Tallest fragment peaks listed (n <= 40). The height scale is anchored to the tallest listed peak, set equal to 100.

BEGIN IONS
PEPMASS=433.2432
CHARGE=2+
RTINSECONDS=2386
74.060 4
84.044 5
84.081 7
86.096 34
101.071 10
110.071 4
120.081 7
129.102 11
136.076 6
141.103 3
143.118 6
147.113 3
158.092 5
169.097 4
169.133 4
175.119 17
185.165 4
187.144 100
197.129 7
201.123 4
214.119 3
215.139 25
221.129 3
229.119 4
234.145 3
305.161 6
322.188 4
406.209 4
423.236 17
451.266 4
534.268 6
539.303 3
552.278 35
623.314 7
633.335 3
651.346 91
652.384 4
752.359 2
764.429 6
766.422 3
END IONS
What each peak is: 187.144 a2 | 651.346 y5 | 552.278 y4 | 86.096 L/I immonium | 215.139 b2 | 175.119 y1 | 423.236 y3 | 120.081 F immonium | 197.129 b2-18 | 534.268 y4-18 | 764.429 y6 | 305.161 y2-17 | 158.092 y1-17 | 84.044 E-18 immonium | 406.209 y3-17 | 201.123 internal-VE-28 | 322.188 y2 | 74.060 a1 | 229.119 internal-VE | 633.335 y5-18
Sequence: TLVETFR
ID confidence: 0.99
Alternative assignments: n/a
Modified residues: none
Elemental formula: C39H64N10O12
Calculated monoisotopic mass: 864.4705 Da
Precursor mass error: +1.5 ppm
Share of listed intensity explained: 81%
Bonds covered: 6 of 6
Source protein: Uncharacterized protein (TGME49_297460, S8GJX1)

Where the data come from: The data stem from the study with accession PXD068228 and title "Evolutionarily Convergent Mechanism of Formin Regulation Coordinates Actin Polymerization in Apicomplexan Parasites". Origin (species): Toxoplasma gondii ME49. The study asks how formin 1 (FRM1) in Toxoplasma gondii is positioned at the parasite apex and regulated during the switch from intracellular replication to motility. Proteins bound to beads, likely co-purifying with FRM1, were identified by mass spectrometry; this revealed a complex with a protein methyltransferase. The sample: strain: ME49; extract: in-gel tryptic digest. Protein digestion was performed with trypsin. Acquired on Orbitrap Eclipse.